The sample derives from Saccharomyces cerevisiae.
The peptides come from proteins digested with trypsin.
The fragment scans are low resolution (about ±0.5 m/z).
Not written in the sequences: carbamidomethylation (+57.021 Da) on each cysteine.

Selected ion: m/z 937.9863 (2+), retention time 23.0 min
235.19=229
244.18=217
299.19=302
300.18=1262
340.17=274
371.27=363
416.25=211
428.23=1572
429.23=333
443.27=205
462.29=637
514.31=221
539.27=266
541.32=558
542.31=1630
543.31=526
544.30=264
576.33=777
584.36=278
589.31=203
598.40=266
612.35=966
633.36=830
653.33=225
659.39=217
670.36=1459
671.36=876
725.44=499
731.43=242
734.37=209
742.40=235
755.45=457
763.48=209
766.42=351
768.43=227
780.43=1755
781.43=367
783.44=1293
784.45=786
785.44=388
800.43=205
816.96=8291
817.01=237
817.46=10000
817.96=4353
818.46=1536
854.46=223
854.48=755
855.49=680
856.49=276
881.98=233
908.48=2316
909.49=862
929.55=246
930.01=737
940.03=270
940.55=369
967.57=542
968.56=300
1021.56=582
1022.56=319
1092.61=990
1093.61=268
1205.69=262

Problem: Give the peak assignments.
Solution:
m/z 462.29: y4
m/z 576.33: y5 +N
m/z 633.36: y6 +G
m/z 780.43: y7 +F
m/z 908.48: y8 +Q
m/z 1021.56: y9 +I
m/z 1092.61: y10 +A
m/z 1205.69: y11 +L
m/z 768.43: y14++ +MAQ
m/z 816.96: y15++ +P
m/z 340.17: b3 +LEP
m/z 542.31: b5 +MA
m/z 670.36: b6 +Q
m/z 783.44: b7 +L
m/z 854.48: b8 +A
m/z 967.57: b9 +I
m/z 763.48: y7-NH3
m/z 653.33: b6-NH3
m/z 766.42: b7-NH3
m/z 443.27: a4
m/z 514.31: a5
m/z 755.45: a7
m/z 543.31: b5 isotope
m/z 781.43: y7 isotope
m/z 784.45: b7 isotope
m/z 909.49: y8 isotope
m/z 968.56: b9 isotope
m/z 1022.56: y9 isotope
m/z 1093.61: y10 isotope

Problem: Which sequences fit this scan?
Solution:
1) LEPMAQLAIQFGNDSIK (confidence 0.99)

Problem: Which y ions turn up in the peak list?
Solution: y4, y5, y6, y7, y8, y9, y10, y11, y14 and y15.

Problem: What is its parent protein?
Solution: NADPH-dependent 1-acyldihydroxyacetone phosphate reductase (AYR1, P40471), residues 43 to 59.

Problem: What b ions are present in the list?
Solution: b3, b5, b6, b7, b8 and b9.

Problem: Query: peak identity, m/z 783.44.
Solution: The peak at m/z 783.44 is the ion b7, which here means the first 7 residues (LEPMAQL), charge 1+.